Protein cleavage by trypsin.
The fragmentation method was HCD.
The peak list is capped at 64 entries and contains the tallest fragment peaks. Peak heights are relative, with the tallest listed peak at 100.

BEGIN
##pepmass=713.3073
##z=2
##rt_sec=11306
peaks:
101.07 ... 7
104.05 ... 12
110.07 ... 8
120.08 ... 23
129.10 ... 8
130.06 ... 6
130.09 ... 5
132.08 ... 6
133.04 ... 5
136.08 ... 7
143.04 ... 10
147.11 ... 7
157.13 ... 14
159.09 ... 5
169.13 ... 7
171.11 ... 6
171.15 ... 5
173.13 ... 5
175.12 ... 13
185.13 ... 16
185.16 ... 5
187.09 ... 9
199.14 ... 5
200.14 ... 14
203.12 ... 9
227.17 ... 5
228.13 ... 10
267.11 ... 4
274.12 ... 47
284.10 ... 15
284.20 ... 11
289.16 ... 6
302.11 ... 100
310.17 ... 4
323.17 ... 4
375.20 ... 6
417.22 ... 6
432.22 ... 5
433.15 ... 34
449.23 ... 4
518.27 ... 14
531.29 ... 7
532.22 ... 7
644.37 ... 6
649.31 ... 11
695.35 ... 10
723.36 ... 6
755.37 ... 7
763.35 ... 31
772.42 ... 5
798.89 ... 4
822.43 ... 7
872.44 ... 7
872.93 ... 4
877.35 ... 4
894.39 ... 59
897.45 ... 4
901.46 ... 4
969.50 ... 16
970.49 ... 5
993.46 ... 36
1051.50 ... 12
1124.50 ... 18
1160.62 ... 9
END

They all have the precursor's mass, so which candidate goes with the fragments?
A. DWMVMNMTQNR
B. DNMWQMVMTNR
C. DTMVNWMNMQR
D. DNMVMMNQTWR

A
Matched b and y ions stand at 12 for A, 2 for B, 1 for C and 1 for D.

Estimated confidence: confident
Ion assignments:
302.11 b2+
894.39 y7+
274.12 a2+
993.46 y8+
433.15 b3+
763.35 y6+
1124.50 y9+
284.10 b2-H2O+
518.27 y4+
175.12 y1+
104.05 imm(M)
649.31 y5+
101.07 imm(Q)
532.22 b4+
289.16 y2+
417.22 y3+
159.09 imm(W)